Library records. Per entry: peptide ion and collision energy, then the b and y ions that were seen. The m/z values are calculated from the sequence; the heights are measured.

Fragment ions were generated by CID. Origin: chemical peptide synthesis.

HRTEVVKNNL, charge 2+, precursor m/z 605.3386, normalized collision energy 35
246.145 : 4 [y(2)]
294.167 : 14 [b(2)]
312.167 : 3 [b(5)^2]
343.713 : 2 [y(6)^2]
360.188 : 12 [y(3)]
361.701 : 4 [b(6)^2]
425.748 : 29 [b(7)^2]
458.759 : 3 [y(8)^2]
482.770 : 42 [b(8)^2]
488.283 : 41 [y(4)]
524.258 : 39 [b(4)]
536.809 : 6 [y(9)^2]
539.791 : 100 [b(9)^2]
587.351 : 76 [y(5)]
623.326 : 50 [b(5)]
686.420 : 14 [y(6)]
722.394 : 95 [b(6)]
815.462 : 1 [y(7)]
850.489 : 81 [b(7)]
916.510 : 14 [y(8)]
964.532 : 13 [b(8)]
1072.611 : 2 [y(9)]

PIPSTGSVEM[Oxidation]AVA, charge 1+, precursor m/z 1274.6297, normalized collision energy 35
640.330 : 3 [b(7)]
739.398 : 4 [b(8)]
868.441 : 6 [b(9)]
880.408 : 3 [y(9)]
1015.477 : 7 [b(10)]
1064.493 : 100 [y(11)]
1086.514 : 19 [b(11)]
1177.577 : 1 [y(12)]
1185.582 : 66 [b(12)]

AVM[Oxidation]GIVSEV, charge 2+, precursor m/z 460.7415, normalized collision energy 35
171.113 : 20 [b(2)]
247.129 : 7 [y(2)]
318.148 : 10 [b(3)]
433.229 : 11 [y(4)]
488.254 : 7 [b(5)]
603.335 : 43 [y(6)]
674.354 : 3 [b(7)]
750.370 : 100 [y(7)]
803.397 : 46 [b(8)]

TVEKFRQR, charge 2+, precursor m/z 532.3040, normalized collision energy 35
175.119 : 33 [y(1)]
201.123 : 20 [b(2)]
303.178 : 35 [y(2)]
330.166 : 4 [b(3)]
367.725 : 100 [y(5)^2]
381.219 : 4 [b(6)^2]
432.246 : 33 [y(6)^2]
445.248 : 8 [b(7)^2]
458.261 : 6 [b(4)]
459.279 : 8 [y(3)]
481.780 : 9 [y(7)^2]
605.329 : 7 [b(5)]
606.347 : 11 [y(4)]
734.442 : 7 [y(5)]
761.430 : 14 [b(6)]
863.485 : 11 [y(6)]
889.489 : 50 [b(7)]

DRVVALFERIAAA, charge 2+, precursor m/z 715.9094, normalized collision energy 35
371.204 : 40 [b(3)]
501.314 : 80 [y(5)]
541.309 : 20 [b(5)]
543.806 : 90 [b(9)^2]
600.348 : 70 [b(10)^2]
630.357 : 30 [y(6)]
635.867 : 40 [b(11)^2]
654.393 : 40 [b(6)]
658.396 : 40 [y(12)^2]
671.385 : 90 [b(12)^2]
777.425 : 60 [y(7)]
801.462 : 40 [b(7)]
890.509 : 60 [y(8)]
930.504 : 70 [b(8)]
961.547 : 90 [y(9)]
1060.615 : 100 [y(10)]

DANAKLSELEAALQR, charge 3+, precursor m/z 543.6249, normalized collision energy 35
175.119 : 10 [y(1)]
187.071 : 17 [b(2)]
208.634 : 1 [y(3)^2]
244.153 : 7 [y(4)^2]
279.672 : 5 [y(5)^2]
301.114 : 3 [b(3)]
303.178 : 50 [y(2)]
344.193 : 9 [y(6)^2]
350.685 : 3 [b(7)^2]
372.151 : 6 [b(4)]
400.735 : 18 [y(7)^2]
415.206 : 9 [b(8)^2]
416.262 : 86 [y(3)]
465.256 : 15 [y(8)^2]
471.748 : 24 [b(9)^2]
487.299 : 100 [y(4)]
500.246 : 38 [b(5)]
508.772 : 27 [y(9)^2]
536.269 : 13 [b(10)^2]
558.336 : 90 [y(5)]
565.314 : 44 [y(10)^2]
571.788 : 46 [b(11)^2]
607.307 : 94 [b(12)^2]
613.330 : 36 [b(6)]
629.362 : 11 [y(11)^2]
663.849 : 43 [b(13)^2]
664.880 : 10 [y(12)^2]
687.378 : 52 [y(6)]
700.362 : 21 [b(7)]
721.902 : 66 [y(13)^2]
727.878 : 20 [b(14)^2]
757.420 : 9 [y(14)^2]
800.462 : 6 [y(7)]
829.405 : 22 [b(8)]
929.505 : 2 [y(8)]
942.489 : 9 [b(9)]
1071.532 : 5 [b(10)]
1142.569 : 2 [b(11)]
1213.606 : 5 [b(12)]